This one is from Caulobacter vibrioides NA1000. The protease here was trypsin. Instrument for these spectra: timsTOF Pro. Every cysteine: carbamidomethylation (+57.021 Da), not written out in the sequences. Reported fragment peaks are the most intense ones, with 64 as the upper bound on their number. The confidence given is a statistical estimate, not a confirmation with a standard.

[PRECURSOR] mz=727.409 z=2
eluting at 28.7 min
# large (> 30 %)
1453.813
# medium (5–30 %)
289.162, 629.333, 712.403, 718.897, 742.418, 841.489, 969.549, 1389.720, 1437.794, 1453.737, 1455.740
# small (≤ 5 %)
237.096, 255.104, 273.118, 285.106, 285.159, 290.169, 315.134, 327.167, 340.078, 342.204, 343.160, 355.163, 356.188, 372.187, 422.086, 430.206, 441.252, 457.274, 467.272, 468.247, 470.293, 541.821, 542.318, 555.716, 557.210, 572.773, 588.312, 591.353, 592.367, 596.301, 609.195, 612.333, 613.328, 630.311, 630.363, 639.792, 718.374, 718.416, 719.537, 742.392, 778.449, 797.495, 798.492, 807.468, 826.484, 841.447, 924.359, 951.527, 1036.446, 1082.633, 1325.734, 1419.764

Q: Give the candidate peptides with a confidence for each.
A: QGSVLQVLPKDNR, confident

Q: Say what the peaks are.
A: y2 = 289.16, y5 = 629.33, y6 = 742.42, y7 = 841.49, y8 = 969.55, y9 = 1082.63, y9++ = 541.82, y10++ = 591.35, y12 = 1325.73, b3 = 273.12, b4 = 372.19, b6 = 613.33, b7 = 712.40, y8-H2O = 951.53, b3-H2O = 255.10, b4-NH3 = 355.16, b5-NH3 = 468.25, b6-NH3 = 596.30, b8-H2O = 807.47, prec-H2O++ = 718.42, prec-NH3++ = 718.90, prec = 1453.81